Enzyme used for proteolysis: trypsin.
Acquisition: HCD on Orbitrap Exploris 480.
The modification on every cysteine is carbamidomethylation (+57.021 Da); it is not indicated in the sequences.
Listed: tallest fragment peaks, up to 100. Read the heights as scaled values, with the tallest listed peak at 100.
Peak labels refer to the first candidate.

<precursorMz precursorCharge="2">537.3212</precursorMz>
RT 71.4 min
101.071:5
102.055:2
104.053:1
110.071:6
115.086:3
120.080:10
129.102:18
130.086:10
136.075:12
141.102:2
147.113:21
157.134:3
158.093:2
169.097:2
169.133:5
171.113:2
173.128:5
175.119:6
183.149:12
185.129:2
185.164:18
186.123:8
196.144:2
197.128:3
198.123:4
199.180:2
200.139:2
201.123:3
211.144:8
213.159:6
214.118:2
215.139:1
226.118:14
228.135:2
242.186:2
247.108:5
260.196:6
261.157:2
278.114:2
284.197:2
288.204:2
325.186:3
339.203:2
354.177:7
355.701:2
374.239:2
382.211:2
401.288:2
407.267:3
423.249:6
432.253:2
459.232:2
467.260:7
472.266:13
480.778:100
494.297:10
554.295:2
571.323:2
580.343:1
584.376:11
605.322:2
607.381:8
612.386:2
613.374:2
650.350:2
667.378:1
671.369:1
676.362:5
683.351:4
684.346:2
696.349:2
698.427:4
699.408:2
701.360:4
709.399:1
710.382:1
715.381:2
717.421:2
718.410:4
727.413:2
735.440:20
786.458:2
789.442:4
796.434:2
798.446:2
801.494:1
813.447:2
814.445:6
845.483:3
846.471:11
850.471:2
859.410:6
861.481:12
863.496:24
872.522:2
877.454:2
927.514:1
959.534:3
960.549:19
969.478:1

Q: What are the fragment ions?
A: {"y1": 147.113, "y2": 260.196, "y3": 407.267, "y4": 494.297, "y5": 607.381, "y6": 735.440, "y7": 863.496, "y7 2+": 432.253, "y8": 960.549, "y8 2+": 480.778, "b2": 211.144, "b3": 339.203, "b4": 467.260, "b5": 580.343, "b6": 667.378, "b7": 814.445, "y1-H2O": 129.102, "y1-NH3": 130.086, "y2-H2O": 242.186, "y6-H2O": 717.421, "y6-NH3": 718.410, "y7-H2O": 845.483, "y7-NH3": 846.471, "y7-H2O 2+": 423.249, "y8-NH3 2+": 472.266, "b6-NH3": 650.350, "b7-H2O": 796.434, "a2": 183.149, "int(IS-CO)": 173.128, "int(PQ-CO)": 198.123, "int(IS)": 201.123, "int(PQ)": 226.118, "int(FL)": 261.157, "int(PQQ)": 354.177, "int(PQQIS)": 554.295, "int(PQQISF)": 701.360, "imm(Q)": 101.071, "imm(F)": 120.080}

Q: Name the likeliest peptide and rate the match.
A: LPQQISFLK [very strong]